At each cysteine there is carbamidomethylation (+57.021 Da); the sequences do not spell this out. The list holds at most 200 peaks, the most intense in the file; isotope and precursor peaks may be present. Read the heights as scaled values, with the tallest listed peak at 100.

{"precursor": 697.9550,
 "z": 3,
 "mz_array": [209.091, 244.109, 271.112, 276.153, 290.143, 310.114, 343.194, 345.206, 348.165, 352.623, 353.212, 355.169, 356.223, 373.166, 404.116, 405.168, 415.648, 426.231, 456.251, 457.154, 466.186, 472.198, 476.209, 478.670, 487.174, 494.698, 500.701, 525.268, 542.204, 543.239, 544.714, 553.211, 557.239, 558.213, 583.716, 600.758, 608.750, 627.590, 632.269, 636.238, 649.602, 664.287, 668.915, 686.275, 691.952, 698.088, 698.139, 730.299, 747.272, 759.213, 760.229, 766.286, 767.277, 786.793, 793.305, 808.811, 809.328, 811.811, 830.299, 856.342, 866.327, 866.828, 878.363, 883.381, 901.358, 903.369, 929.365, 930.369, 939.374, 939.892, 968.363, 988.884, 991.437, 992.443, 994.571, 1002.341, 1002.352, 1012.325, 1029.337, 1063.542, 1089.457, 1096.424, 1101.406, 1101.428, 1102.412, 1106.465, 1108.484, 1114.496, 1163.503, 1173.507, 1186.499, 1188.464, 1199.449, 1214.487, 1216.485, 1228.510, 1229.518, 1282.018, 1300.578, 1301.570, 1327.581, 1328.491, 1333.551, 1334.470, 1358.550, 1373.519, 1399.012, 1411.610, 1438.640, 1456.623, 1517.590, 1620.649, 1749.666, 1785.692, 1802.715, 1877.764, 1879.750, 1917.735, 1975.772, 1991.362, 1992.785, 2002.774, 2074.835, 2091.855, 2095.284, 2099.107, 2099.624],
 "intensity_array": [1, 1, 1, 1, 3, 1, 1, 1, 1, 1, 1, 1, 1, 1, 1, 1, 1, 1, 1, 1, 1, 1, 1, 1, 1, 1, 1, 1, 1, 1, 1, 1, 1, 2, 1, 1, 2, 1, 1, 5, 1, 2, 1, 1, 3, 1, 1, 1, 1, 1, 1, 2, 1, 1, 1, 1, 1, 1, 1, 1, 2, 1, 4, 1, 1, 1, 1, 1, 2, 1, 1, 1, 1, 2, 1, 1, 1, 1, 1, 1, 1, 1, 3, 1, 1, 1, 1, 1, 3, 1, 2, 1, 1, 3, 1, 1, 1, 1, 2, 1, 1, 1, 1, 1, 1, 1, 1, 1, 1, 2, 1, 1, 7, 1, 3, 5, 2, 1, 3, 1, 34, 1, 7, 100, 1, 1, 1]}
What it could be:
  VN(deam)KECCHGDLLECADDR (prob. 95%)
Mods: deamidation on N2
Chemical formula: C81H130N26O33S3
Error: -1.1 ppm
Share of listed intensity explained: 80%
Backbone bonds with an ion: 16 of 16
Precursor neutral mass: 2090.843 Da
Order taken from the database: none
Explained peaks: y2 290.143 | y3 405.168 | y4 476.209 | y5 636.238 | y7 878.363 | y8 991.437 | y9 1106.465 | y10 1163.503 | y11 1300.578 | y13 1620.649 | y14 1749.666 | y15 1877.764 | y15^2+ 939.374 | y16 1992.785 | b3 343.194 | b5 632.269 | b7 929.365 | b9 1101.406 | b10 1214.487 | b11 1327.581 | b11^2+ 664.287 | b12 1456.623 | b15 1802.715 | b16 1917.735 | y5-NH3^2+ 310.114 | y6-H2O 747.272 | y9-NH3 1089.457 | y14-H2O^2+ 866.327 | y16-NH3 1975.772 | b8-H2O 968.363 | b9-H2O^2+ 542.204 | b15-NH3 1785.692 | a7 901.358 | a10 1186.499 | precursor-H2O^3+ 691.952 | precursor 2091.855 | y14-H2O^2+ isotope 866.828 | b7 isotope 930.369 | b9 isotope 1102.412

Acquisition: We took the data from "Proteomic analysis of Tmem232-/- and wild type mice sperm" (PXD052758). Taxon: Mus musculus. Recorded for this sample: material: sperm from caudal epididymis; time: 8 weeks old; multiplexed genotypes: Tmem232 knockout and wild type. Cleaved with trypsin. The instrument was timsTOF Pro. Where isotope peaks gave a fragment's charge, it was converted to its singly charged m/z.